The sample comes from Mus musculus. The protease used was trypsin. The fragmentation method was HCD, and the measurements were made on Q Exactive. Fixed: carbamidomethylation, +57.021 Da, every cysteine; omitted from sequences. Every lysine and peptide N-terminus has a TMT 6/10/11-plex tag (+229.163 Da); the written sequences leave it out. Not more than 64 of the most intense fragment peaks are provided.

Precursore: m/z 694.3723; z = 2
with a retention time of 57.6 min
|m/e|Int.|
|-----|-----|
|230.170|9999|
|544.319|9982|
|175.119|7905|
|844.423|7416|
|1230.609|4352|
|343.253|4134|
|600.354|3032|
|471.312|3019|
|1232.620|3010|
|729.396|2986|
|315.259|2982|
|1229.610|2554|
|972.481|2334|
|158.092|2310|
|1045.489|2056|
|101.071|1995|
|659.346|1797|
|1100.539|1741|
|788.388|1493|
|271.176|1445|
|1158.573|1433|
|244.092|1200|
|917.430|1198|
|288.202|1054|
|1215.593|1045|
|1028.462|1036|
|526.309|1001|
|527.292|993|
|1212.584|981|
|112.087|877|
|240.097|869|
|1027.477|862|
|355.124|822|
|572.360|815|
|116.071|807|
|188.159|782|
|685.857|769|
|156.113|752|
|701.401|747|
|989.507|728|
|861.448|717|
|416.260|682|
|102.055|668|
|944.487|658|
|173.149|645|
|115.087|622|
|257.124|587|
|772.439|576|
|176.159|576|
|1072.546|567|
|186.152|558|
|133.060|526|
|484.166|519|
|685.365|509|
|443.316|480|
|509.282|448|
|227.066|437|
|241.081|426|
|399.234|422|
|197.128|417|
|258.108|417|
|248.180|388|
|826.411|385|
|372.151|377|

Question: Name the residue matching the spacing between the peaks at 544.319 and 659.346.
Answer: The step is 115.027; aspartate (D) has residue mass 115.027 and matches it.

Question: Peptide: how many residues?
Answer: The peptide has 9 residues.

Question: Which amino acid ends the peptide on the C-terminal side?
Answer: It is arginine (R).

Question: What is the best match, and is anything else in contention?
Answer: {"LQEEDQQLR": "99%"}

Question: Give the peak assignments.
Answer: 230.170 whole tag | 544.319 y4 | 175.119 y1 | 844.423 b5 | 343.253 b1 | 600.354 b3 | 471.312 b2 | 729.396 b4 | 315.259 a1 | 972.481 b6 | 158.092 y1-NH3 | 1045.489 y8 | 101.071 imm. Q | 659.346 y5 | 1100.539 b7 | 788.388 y6 | 271.176 y2-NH3 | 244.092 DQ internal | 917.430 y7 | 288.202 y2 | 1028.462 y8-NH3 | 526.309 y4-H2O | 527.292 y4-NH3 | 112.087 imm. R-NH3 | 240.097 QE-H2O internal | 1027.477 y8-H2O | 572.360 a3 | 685.857 p-NH3^2 | 701.401 a4 | 416.260 y3 | 102.055 imm. E | 944.487 a6 | 257.124 QQ internal | 1072.546 a7 | 685.365 p-H2O^2 | 443.316 a2 | 399.234 y3-NH3 | 258.108 QE internal | 826.411 b5-H2O | 372.151 DQQ internal